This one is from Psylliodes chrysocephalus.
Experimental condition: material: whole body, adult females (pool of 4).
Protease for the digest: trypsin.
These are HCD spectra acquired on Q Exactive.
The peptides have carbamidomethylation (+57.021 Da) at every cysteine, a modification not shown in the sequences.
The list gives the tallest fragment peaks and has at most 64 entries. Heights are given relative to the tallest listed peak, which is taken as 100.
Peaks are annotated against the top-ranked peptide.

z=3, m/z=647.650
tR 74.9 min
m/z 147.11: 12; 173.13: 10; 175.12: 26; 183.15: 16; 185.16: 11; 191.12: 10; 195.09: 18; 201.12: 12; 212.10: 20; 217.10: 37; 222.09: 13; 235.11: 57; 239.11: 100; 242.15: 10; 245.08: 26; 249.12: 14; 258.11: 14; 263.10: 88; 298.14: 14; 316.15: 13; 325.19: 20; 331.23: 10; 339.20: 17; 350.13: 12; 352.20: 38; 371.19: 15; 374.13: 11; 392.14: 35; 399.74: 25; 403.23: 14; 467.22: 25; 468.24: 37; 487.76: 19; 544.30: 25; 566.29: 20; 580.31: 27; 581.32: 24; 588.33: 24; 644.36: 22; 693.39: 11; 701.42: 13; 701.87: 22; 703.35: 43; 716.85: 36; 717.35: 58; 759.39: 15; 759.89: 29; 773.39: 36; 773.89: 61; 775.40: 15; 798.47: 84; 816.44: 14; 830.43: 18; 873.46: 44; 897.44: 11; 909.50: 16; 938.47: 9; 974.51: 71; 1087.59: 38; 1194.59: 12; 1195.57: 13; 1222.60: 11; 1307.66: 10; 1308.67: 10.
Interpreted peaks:
| m/z | ion |
|---|---|
| 175.12 | y_1 +R |
| 403.23 | y_3 +ID |
| 566.29 | y_4 +Y |
| 703.35 | y_5 +H |
| 816.44 | y_6 +I |
| 873.46 | y_7 +G |
| 974.51 | y_8 +T |
| 487.76 | y_8++ |
| 1087.59 | y_9 +L |
| 544.30 | y_9++ |
| 644.36 | y_11++ +SL |
| 701.87 | y_12++ +D |
| 775.40 | y_13++ +F |
| 897.44 | y_15++ +DE |
| 263.10 | b_2 +FD |
| 392.14 | b_3 +E |
| 374.13 | b_3-H2O |
| 235.11 | a_2 |
| 298.14 | int DSL-H2O |
| 316.15 | int DSL |
| 350.13 | int FDS |
Peptide: FDEFDSLLTGIHYIDR
Confidence: 0.99
Modifications: none
Molecular formula: C89H129N21O28
Monoisotopic mass: 1939.9316 Da
Share of listed intensity explained: 37%
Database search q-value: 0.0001
From protein: pantothenate kinase (PSYICH_LOCUS5622, A0A9P0CMW9)
Protein positions: 217-232
Stretches of unproven order: S6-L7, I14-D15